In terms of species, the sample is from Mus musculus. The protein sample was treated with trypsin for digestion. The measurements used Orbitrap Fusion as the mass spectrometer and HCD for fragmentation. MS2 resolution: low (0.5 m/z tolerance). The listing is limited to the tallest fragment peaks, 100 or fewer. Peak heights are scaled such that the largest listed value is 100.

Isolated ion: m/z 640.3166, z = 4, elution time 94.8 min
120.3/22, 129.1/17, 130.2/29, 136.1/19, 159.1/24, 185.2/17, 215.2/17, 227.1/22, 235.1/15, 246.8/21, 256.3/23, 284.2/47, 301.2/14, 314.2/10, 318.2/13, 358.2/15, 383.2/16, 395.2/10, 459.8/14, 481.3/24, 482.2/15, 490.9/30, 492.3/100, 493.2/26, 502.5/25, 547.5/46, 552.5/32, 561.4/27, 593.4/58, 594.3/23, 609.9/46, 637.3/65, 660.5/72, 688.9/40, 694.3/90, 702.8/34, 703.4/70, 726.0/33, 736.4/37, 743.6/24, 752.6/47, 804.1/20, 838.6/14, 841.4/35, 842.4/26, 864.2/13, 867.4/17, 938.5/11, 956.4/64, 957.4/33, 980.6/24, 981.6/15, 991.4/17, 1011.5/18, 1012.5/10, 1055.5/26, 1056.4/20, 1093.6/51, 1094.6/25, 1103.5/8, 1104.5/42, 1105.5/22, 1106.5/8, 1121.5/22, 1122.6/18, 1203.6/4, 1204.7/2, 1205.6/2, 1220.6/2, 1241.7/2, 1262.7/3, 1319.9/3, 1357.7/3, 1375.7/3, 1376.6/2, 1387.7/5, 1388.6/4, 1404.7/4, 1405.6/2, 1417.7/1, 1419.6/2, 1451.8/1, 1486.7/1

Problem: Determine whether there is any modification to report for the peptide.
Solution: No, nothing to report.

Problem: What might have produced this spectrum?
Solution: QGDPNYHPVLPWVVDFTTPYGR (confidence 99%)

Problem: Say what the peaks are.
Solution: 136.1 imm Y, 159.1 imm W, 215.2 y2-NH3, 246.8 y4²⁺, 301.2 b3, 395.2 y3, 492.3 y4, 493.2 y4+i, 561.4 b10²⁺, 593.4 y5, 594.3 y5+i, 609.9 b11²⁺, 694.3 y6, 702.8 b12²⁺, 743.6 b13-H2O²⁺, 752.6 b13²⁺, 841.4 y7, 938.5 y8-H2O, 956.4 y8, 957.4 y8+i, 991.4 b9-NH3, 1055.5 y9, 1056.4 y9+i, 1103.5 b10-H2O, 1104.5 b10-NH3, 1105.5 b10-NH3+i, 1121.5 b10, 1122.6 b10+i, 1387.7 b12-NH3, 1388.6 b12-NH3+i, 1404.7 b12, 1405.6 b12+i, 1486.7 b13-NH3

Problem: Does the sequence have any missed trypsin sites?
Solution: No.

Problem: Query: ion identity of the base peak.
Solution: The peak at m/z 492.3 is assigned to y4, which represents the last 4 residues (PYGR), charge 1+.

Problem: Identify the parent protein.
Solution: WD repeat-containing protein 81 (Wdr81, Q5ND34), residues 372 to 393.

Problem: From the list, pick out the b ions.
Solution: b3, b10, b11, b12 and b13.